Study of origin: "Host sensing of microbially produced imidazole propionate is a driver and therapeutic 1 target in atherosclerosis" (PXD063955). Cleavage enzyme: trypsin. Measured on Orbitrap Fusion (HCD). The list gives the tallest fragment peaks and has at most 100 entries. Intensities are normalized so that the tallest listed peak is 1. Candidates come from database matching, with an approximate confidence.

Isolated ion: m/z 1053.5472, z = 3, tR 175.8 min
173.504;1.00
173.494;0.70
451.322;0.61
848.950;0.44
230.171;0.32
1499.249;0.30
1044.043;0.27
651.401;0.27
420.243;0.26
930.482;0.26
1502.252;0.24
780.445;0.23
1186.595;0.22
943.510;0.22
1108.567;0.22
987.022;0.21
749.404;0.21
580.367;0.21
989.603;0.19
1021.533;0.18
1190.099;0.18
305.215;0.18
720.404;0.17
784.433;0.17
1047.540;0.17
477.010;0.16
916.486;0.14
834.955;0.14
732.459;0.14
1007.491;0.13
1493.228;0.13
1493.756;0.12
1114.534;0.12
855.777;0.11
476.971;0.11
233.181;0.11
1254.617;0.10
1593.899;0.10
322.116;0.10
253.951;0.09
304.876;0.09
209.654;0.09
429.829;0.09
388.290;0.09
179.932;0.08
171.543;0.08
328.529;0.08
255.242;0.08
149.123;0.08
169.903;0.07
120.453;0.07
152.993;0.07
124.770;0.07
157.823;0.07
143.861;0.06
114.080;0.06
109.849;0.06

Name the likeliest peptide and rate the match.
{"(tmtpro)-DLTDEEK(tmtpro)QEYLNEYEAEK(tmtpro)": "very high"}

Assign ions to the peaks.
y1 451.322; y2 580.367; y3 651.401; y4 780.445; y5 943.510; y7 1186.595; b1 420.243; b4 749.404; b6 1007.491; b7^2 720.404; b8^2 784.433; b9^2 848.950; b10^2 930.482; b11^2 987.022; b12^2 1044.043; b13^2 1108.567; b14^2 1190.099; b15^2 1254.617; p-H2O^3 1047.540; whole tag 305.215

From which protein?
SWI/SNF-related matrix-associated actin-dependent regulator of chromatin subfamily E member 1 (Smarce1, O54941), residues 106 to 123.

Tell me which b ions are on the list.
b1, b4, b6, b7, b8, b9, b10, b11, b12, b13, b14 and b15.

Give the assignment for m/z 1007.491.
What appears at m/z 1007.491 is b6, namely the first 6 residues (DLTDEE), charge 1+.